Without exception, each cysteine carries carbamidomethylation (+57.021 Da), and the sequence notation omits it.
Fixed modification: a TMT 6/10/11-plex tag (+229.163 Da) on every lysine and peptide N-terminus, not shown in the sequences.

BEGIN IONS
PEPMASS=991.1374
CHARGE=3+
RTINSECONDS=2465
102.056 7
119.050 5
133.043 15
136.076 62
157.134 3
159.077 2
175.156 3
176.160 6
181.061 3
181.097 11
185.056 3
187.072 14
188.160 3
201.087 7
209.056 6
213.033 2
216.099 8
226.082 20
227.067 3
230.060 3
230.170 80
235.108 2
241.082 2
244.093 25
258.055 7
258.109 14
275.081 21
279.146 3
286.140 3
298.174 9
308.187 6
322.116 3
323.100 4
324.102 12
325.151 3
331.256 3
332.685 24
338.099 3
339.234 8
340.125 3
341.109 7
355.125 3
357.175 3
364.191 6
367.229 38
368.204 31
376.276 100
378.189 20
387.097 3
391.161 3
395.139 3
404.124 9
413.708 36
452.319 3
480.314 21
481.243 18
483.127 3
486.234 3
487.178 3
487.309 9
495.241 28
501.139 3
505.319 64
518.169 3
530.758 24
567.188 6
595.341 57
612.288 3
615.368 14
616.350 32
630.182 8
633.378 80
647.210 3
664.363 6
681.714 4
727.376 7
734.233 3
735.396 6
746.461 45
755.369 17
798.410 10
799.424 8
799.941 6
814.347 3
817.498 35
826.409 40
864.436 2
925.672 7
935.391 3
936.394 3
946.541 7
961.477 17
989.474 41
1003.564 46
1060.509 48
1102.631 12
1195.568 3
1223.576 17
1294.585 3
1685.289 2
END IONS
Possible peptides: {"HIDCAYAYCNENEVGEAIQEK": "98%"}
Intensity explained: 81%
Cleavages seen: 16 of 20
Protein match: Aldose reductase-related protein 2 (Akr1b8, P45377)
Residues: 42-62
Measured neutral mass: 2970.390 Da
Order taken from the database: C9-E13
Interpreted peaks: imm(E) at 102.056 | imm(C(cam)) at 133.043 | imm(Y) at 136.076 | internal-GE-CO at 159.077 | internal-GE at 187.072 | internal-EA at 201.087 | internal-NE-CO at 216.099 | internal-NE-H2O at 226.082 | intact tag at 230.170 | internal-AY at 235.108 | internal-NE at 244.093 | internal-QE at 258.109 | internal-CN at 275.081 | internal-EVG at 286.140 | b3(2+) at 298.174 | y3-H2O(2+) at 308.187 | internal-YC at 324.102 | a1 at 339.234 | internal-VGEA at 357.175 | b1 at 367.229 | y1 at 376.276 | b4(2+) at 378.189 | internal-CAY at 395.139 | internal-CNE at 404.124 | b5(2+) at 413.708 | a2 at 452.319 | b2 at 480.314 | b6-H2O(2+) at 486.234 | internal-NENE at 487.178 | y2-H2O at 487.309 | b6(2+) at 495.241 | y2 at 505.319 | internal-CNEN at 518.169 | b7(2+) at 530.758 | internal-YCNE at 567.188 | b3 at 595.341 | b8(2+) at 612.288 | y3-H2O at 615.368 | y3 at 633.378 | y10-H2O(2+) at 664.363 | a4 at 727.376 | y4 at 746.461 | b4 at 755.369 | a5 at 798.410 | y5 at 817.498 | b5 at 826.409 | b13(2+) at 935.391 | y6 at 946.541 | a6 at 961.477 | b6 at 989.474 | y7 at 1003.564 | b7 at 1060.509 | y8 at 1102.631 | b8 at 1223.576 | y20-NH3(2+) at 1294.585

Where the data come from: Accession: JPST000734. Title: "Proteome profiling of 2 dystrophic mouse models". This one is from Mus musculus. Sample details: strain: C57BL/6 background; material: tibialis anterior muscle; health: mixed: healthy and Duchenne muscular dystrophy models; time: 80 weeks of age; multiplexed genotypes: wild type, mdx, mdx52 (3 mice each); fraction: IEF fraction 36. The protein sample was treated with trypsin for digestion. Spectra from Q Exactive, fragmentation method HCD.